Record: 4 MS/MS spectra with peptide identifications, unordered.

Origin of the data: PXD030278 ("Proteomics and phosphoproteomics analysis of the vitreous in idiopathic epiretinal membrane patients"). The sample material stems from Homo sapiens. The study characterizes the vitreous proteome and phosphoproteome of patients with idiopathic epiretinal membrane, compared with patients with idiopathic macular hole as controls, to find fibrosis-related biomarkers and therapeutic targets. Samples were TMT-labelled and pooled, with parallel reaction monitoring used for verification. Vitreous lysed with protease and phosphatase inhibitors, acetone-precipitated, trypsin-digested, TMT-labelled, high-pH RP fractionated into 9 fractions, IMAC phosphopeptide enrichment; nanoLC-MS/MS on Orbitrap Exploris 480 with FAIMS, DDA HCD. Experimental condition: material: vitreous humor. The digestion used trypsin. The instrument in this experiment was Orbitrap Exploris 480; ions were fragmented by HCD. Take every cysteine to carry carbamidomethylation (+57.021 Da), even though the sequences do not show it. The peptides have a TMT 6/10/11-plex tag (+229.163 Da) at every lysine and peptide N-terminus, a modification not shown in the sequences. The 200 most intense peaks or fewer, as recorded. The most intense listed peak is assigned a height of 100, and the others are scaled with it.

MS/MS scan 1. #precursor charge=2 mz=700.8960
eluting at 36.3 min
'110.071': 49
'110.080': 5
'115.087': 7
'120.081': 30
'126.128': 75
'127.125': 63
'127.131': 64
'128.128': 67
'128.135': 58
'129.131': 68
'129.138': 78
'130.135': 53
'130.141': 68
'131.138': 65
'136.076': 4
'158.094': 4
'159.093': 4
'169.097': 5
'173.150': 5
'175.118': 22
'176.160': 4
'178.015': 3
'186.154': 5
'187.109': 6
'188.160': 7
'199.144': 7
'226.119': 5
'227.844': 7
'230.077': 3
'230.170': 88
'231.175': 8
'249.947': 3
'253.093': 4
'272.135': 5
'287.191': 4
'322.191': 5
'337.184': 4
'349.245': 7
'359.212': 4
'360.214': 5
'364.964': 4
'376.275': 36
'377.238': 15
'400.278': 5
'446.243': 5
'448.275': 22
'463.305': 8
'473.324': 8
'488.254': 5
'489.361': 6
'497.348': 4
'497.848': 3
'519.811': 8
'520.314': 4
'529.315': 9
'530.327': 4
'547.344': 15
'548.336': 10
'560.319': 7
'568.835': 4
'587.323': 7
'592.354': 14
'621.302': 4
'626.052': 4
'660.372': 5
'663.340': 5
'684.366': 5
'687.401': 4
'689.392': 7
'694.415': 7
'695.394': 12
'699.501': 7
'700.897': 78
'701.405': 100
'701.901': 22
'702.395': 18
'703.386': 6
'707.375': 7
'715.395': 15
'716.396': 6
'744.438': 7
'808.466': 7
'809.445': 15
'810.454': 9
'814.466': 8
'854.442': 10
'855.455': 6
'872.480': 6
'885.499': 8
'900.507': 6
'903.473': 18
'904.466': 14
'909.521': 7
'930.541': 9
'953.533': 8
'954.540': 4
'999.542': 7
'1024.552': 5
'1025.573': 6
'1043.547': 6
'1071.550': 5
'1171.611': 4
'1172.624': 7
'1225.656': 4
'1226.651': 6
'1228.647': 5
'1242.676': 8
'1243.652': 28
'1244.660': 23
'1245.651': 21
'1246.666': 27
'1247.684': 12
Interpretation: FAVFDESK
Certainty: 99%
Not ruled out: n/a
Share of listed intensity explained: 64% | Cleavage: one end was not made by the enzyme
Labelled peaks: y1 (376.275); y2 (463.305); y3 (592.354); y4 (707.375); y5 (854.442); y7 (1024.552); b1 (377.238); b2 (448.275); b3 (547.344); b4 (694.415); b5 (809.445); a1 (349.245); parent(2+) (700.897); F immonium (120.081); whole tag (230.170); tag reporter (126.128); tag reporter (127.125); tag reporter (127.131); tag reporter (128.128); tag reporter (128.135); tag reporter (129.131); tag reporter (129.138); tag reporter (130.135); tag reporter (130.141); tag reporter (131.138); whole tag isotope (231.175); parent(2+) isotope (701.405); parent(2+) 2nd isotope (701.901); b5 isotope (810.454)

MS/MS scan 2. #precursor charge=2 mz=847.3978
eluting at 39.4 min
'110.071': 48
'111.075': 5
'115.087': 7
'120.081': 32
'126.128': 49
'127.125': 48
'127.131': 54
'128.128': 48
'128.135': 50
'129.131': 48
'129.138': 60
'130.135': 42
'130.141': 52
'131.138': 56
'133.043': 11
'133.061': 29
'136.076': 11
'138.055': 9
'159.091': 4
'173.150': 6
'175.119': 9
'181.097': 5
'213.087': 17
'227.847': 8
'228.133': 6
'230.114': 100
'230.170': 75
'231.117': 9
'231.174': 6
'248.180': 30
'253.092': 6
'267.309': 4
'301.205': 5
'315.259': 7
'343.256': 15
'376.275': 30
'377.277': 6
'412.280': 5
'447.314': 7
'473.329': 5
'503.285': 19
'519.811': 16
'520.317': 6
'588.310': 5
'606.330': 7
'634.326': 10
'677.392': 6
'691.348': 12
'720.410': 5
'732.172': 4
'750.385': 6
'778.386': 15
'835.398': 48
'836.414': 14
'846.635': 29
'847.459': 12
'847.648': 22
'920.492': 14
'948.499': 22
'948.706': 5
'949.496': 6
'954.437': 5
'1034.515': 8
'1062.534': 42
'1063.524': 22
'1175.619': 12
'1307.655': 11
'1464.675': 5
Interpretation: LCMGSGLNLCEPN
Certainty: 99%
Not ruled out: n/a
Share of listed intensity explained: 71% | Cleavage: one end was not made by the enzyme
Labelled peaks: y1 (133.061); y2 (230.114); b1 (343.256); b2 (503.285); b3 (634.326); b4 (691.348); b5 (778.386); b6 (835.398); b7 (948.499); b8 (1062.534); b9 (1175.619); b11 (1464.675); y2-NH3 (213.087); a1 (315.259); a3 (606.330); a5 (750.385); a7 (920.492); int(LN) (228.133); C(cam) immonium (133.043); whole tag (230.170); tag reporter (126.128); tag reporter (127.125); tag reporter (127.131); tag reporter (128.128); tag reporter (128.135); tag reporter (129.131); tag reporter (129.138); tag reporter (130.135); tag reporter (130.141); tag reporter (131.138); y2 isotope (231.117); whole tag isotope (231.174); b7 isotope (949.496)

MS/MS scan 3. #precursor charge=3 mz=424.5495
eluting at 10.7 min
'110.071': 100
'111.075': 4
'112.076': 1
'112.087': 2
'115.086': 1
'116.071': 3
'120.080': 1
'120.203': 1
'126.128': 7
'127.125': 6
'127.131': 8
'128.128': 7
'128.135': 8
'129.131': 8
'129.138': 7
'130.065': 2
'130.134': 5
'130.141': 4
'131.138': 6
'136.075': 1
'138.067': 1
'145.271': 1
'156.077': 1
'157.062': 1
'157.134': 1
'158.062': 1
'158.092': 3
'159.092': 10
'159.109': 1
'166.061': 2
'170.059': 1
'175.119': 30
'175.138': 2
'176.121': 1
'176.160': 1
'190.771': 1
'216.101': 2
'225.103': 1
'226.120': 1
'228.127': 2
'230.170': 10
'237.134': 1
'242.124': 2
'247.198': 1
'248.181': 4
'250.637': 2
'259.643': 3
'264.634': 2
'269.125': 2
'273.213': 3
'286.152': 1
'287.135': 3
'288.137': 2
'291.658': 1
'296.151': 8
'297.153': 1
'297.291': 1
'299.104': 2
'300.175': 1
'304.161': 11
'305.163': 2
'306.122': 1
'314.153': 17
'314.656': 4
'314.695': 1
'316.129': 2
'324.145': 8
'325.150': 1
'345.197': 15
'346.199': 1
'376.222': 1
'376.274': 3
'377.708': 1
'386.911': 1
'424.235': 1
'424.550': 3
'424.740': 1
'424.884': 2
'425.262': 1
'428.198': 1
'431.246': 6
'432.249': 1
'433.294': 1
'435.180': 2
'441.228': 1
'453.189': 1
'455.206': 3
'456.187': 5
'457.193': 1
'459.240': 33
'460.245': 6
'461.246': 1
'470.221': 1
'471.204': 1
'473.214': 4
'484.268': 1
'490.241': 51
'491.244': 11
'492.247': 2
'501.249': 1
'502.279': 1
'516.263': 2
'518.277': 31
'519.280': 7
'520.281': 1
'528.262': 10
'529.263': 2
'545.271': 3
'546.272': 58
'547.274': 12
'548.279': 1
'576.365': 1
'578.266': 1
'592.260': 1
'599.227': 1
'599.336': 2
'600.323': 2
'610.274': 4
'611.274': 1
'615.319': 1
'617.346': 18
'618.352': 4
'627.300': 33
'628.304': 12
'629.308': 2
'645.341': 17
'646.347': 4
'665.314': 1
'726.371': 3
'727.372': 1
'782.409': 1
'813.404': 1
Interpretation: DNSVHWER
Certainty: 99%
Not ruled out: n/a
Share of listed intensity explained: 88%
Labelled peaks: y1 (175.119); y2 (304.161); y3 (490.241); y4 (627.300); y4(2+) (314.153); y5 (726.371); y6 (813.404); b1 (345.197); b2 (459.240); b3 (546.272); b4 (645.341); y1-NH3 (158.092); y2-H2O (286.152); y2-NH3 (287.135); y3-NH3 (473.214); y4-NH3 (610.274); b2-H2O (441.228); b3-H2O (528.262); a2 (431.246); a3 (518.277); a4 (617.346); parent(3+) (424.550); int(VH) (237.134); int(WE-CO) (288.137); int(HW-CO) (296.151); int(WE) (316.129); int(HW) (324.145); int(HWE-H2O) (435.180); int(HWE) (453.189); H immonium (110.071); R-NH3 immonium (112.087); W immonium (159.092); whole tag (230.170); tag reporter (126.128); tag reporter (127.125); tag reporter (127.131); tag reporter (128.128); tag reporter (128.135); tag reporter (129.131); tag reporter (129.138); tag reporter (130.134); tag reporter (130.141); tag reporter (131.138); H immonium isotope (111.075); y1 isotope (176.121); int(HW-CO) isotope (297.153); y2 isotope (305.163); y4(2+) isotope (314.656); int(HW) isotope (325.150); b1 isotope (346.199); parent(3+) isotope (424.884); a2 isotope (432.249); b2 isotope (460.245); b2 2nd isotope (461.246); y3 isotope (491.244); y3 2nd isotope (492.247); a3 isotope (519.280); a3 2nd isotope (520.281); b3-H2O isotope (529.263); b3 isotope (547.274); b3 2nd isotope (548.279); y4-NH3 isotope (611.274); a4 isotope (618.352); y4 isotope (628.304); y4 2nd isotope (629.308); b4 isotope (646.347); y5 isotope (727.372)

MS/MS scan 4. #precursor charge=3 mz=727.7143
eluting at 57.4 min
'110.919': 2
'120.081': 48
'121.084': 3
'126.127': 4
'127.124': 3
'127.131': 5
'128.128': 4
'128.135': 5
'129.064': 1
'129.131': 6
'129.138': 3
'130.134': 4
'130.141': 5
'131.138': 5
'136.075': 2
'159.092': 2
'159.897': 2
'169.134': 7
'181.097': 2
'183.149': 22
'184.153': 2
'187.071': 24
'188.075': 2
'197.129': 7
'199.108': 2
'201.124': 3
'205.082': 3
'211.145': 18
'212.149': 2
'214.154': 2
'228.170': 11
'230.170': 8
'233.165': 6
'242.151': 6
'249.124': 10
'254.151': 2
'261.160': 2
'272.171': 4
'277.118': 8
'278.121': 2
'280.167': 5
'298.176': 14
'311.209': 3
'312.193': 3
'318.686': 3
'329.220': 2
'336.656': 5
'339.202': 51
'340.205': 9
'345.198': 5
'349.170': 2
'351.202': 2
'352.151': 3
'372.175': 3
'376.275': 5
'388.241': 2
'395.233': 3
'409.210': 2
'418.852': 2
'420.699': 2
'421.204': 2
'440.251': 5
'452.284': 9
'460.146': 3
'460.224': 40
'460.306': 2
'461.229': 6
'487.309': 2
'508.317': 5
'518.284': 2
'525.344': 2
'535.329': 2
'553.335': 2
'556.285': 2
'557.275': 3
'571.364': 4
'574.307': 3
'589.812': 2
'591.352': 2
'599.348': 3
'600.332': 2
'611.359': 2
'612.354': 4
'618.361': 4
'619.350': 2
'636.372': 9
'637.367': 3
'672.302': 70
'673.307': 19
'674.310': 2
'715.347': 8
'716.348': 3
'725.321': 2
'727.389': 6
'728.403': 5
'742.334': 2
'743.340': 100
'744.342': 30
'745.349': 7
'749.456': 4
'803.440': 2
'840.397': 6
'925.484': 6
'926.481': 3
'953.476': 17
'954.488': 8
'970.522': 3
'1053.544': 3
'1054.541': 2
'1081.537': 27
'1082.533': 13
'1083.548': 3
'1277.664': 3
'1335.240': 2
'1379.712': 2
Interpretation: DDPDAPLQPVTPLQLFEG
Certainty: 99%
Not ruled out: n/a
Share of listed intensity explained: 84% | Cleavage: one end was not made by the enzyme
Labelled peaks: y2 (205.082); y3 (352.151); y7 (803.440); b1 (345.198); b2 (460.224); b3 (557.275); b4 (672.302); b5 (743.340); b6 (840.397); b7 (953.476); b8 (1081.537); b10 (1277.664); y2-H2O (187.071); b5-H2O (725.321); a5 (715.347); a7 (925.484); a8 (1053.544); int(PV-CO) (169.134); int(TP-H2O) (181.097); int(PL-CO) (183.149); int(PV) (197.129); int(TP) (199.108); int(VT) (201.124); int(PL) (211.145); int(LQ-CO) (214.154); int(LF-CO) (233.165); int(LQ) (242.151); int(FE-CO) (249.124); int(LF) (261.160); int(FE) (277.118); int(PVT-H2O) (280.167); int(PVT) (298.176); int(TPL) (312.193); int(PLQ) (339.202); int(TPLQ) (440.251); int(PLQL) (452.284); int(PVTPL) (508.317); int(PLQPVT) (636.372); int(PLQLFE) (728.403); F immonium (120.081); whole tag (230.170); tag reporter (126.127); tag reporter (127.124); tag reporter (127.131); tag reporter (128.128); tag reporter (128.135); tag reporter (129.131); tag reporter (129.138); tag reporter (130.134); tag reporter (130.141); tag reporter (131.138); F immonium isotope (121.084); int(PL-CO) isotope (184.153); y2-H2O isotope (188.075); int(PL) isotope (212.149); int(FE) isotope (278.121); int(PLQ) isotope (340.205); b2 isotope (461.229); b4 isotope (673.307); b4 2nd isotope (674.310); a5 isotope (716.348); b5 isotope (744.342); b5 2nd isotope (745.349); a7 isotope (926.481); a8 isotope (1054.541); b8 isotope (1082.533)